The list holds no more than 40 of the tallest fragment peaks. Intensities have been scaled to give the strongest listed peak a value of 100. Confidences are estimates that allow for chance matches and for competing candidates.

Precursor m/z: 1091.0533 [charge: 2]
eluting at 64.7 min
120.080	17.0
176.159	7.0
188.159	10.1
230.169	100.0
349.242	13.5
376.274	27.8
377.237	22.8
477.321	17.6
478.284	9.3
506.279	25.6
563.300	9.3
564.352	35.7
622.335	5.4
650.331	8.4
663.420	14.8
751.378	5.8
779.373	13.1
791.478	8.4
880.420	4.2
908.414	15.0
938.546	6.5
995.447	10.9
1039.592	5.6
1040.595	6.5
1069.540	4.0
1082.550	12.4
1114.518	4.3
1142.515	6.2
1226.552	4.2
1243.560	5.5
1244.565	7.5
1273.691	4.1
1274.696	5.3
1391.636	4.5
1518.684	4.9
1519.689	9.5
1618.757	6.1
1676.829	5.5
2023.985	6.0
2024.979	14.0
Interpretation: [TMT6plex]-FEGSEESFTFQVSTK[TMT6plex] (0.99)
Formula: C93[13C]8H151N19[15N]2O32
Error: -5.6 ppm
Share of listed intensity explained: 86%
Bonds covered: 14 of 14
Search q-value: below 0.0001
Fragment matches: imm. F at 120.08; intact tag at 230.17; a1 at 349.24; y1 at 376.27; b1 at 377.24; y2 at 477.32; a2 at 478.28; b2 at 506.28; b3 at 563.30; y3 at 564.35; a4 at 622.34; b4 at 650.33; y4 at 663.42; a5 at 751.38; b5 at 779.37; y5 at 791.48; a6 at 880.42; b6 at 908.41; y6 at 938.55; b7 at 995.45; y7 at 1039.59; y7 isotope at 1040.60; precursor-NH3++ at 1082.55; a8 at 1114.52; b8 at 1142.52; b9 at 1243.56; b9 isotope at 1244.57; y9 at 1273.69; y9 isotope at 1274.70; b11 at 1518.68

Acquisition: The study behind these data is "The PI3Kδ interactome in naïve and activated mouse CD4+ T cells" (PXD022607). Origin (species): Mus musculus. Sample details: material: CD4+ T cell blasts; extract: streptavidin affinity purification; mixed: p110δ-AviTag vs control pull-down, unstimulated vs TCR-stimulated. Protease for the digest: trypsin. Fragmentation by HCD; spectra measured on Q Exactive Plus.